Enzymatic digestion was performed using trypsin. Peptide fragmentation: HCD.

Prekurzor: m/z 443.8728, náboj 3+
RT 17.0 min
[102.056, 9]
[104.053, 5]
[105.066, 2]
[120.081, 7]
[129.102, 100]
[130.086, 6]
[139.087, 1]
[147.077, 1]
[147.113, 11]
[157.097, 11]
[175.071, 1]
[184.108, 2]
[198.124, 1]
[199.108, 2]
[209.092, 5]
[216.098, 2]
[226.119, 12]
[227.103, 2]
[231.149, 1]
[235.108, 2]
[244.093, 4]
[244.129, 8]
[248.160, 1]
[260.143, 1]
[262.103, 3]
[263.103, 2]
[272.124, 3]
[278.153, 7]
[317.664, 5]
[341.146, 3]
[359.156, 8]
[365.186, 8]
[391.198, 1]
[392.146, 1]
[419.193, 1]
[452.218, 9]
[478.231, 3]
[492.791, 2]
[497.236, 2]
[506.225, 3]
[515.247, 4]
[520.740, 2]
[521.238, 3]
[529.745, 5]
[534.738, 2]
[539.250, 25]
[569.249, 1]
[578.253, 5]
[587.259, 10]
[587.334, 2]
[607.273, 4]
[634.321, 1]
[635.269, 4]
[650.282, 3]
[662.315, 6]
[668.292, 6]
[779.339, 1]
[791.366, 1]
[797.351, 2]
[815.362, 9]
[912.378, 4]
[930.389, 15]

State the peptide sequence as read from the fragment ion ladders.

For the precursor at m/z 443.8728 in charge state 3+, the neutral mass is 1328.597 Da.

Start at 19.018 (water plus a proton) and follow the y series from the C-terminus:
y1 147.113: +128.095 = K
y2 278.153: +131.040 = M
y3 365.186: +87.033 = S
y4 452.218: +87.032 = S
y5 539.250: +87.032 = S
y6 668.292: +129.042 = E
y7 815.362: +147.070 = F
y8 930.389: +115.027 = D
Remainder from the last y ion to MH+: 399.21 = an unresolved gap

b ions in order from the N-terminus, measured from a proton (1.007):
b? 157.097: +156.090 = a gap that could be R, or G + V
b? 272.124: +115.027 = D
b? 515.247: +243.123 = a gap that could be D + K, or R + S
b? 662.315: +147.068 = F

Joining the ladders at b 272.124 and y 930.389: 128.10 = K

These singly charged ions give only part of the sequence: [156.090 Da]DKDFESSSMK.

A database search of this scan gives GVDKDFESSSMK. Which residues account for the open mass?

Gap 156.090 -> GV (156.090)
Peptide mass: 1328.592 Da (calculated).

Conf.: 99%
Interpreted peaks:
- 147.113: y1
- 278.153: y2
- 365.186: y3
- 452.218: y4
- 539.250: y5
- 668.292: y6
- 815.362: y7
- 930.389: y8
- 529.745: y9^2
- 587.259: y10^2
- 157.097: b2
- 272.124: b3
- 515.247: b5
- 662.315: b6
- 130.086: y1-NH3
- 260.143: y2-H2O
- 521.238: y5-H2O
- 650.282: y6-H2O
- 797.351: y7-H2O
- 912.378: y8-H2O
- 520.740: y9-H2O^2
- 578.253: y10-H2O^2
- 139.087: b2-H2O
- 497.236: b5-H2O
- 129.102: a2
- 244.129: a3
- 634.321: a6
- 147.077: int(SS-CO)
- 175.071: int(SS)
- 235.108: int(DF-CO)
- 244.093: int(SSS-H2O)
- 262.103: int(SSS)
- 263.103: int(DF)
- 359.156: int(DKD)
- 391.198: int(KDF)
- 392.146: int(DFE)
- 506.225: int(DKDF)
- 102.056: imm. E
- 104.053: imm. M
- 120.081: imm. F